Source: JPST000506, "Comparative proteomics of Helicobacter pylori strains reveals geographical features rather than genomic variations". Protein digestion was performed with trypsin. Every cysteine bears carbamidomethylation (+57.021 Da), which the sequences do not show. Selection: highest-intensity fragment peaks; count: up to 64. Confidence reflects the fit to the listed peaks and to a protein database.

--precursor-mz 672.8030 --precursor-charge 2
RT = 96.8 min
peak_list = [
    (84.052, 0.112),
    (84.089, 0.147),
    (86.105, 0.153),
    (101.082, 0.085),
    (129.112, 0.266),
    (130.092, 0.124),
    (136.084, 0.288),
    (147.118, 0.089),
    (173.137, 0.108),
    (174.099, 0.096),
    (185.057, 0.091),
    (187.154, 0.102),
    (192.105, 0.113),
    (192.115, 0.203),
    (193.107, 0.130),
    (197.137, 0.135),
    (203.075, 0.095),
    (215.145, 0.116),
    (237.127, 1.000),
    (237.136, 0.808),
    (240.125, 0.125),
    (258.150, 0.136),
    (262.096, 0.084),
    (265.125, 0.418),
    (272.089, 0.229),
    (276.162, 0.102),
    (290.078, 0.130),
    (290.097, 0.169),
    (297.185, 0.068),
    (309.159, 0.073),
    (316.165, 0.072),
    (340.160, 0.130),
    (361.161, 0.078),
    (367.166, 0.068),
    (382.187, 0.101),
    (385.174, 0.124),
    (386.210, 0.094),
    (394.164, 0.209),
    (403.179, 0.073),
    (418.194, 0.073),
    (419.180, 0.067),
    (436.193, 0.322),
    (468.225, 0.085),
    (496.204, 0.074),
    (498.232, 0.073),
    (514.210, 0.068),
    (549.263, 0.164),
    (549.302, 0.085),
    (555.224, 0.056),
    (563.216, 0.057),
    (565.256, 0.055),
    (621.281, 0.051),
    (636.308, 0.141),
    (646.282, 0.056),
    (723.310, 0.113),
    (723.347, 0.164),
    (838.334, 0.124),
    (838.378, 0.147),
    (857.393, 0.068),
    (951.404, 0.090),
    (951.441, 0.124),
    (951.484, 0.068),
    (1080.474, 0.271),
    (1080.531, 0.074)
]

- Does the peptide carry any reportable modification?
  No, none to report.

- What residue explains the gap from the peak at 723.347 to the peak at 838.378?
  The difference is 115.031, which corresponds to aspartate (D), residue mass 115.027.

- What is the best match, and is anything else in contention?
  TYEIDSSLCEK, confident

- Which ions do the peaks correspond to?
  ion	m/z
y2	276.162
y3	436.193
y4	549.263
y5	636.308
y6	723.347
y7	838.378
y8	951.441
y9	1080.474
b2	265.125
b3	394.164
y2-18	258.150
a2	237.127

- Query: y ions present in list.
  y2, y3, y4, y5, y6, y7, y8 and y9.

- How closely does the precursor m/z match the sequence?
  The mass error is 0.0 ppm, as the calculated m/z is 672.8030.

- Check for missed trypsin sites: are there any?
  None present.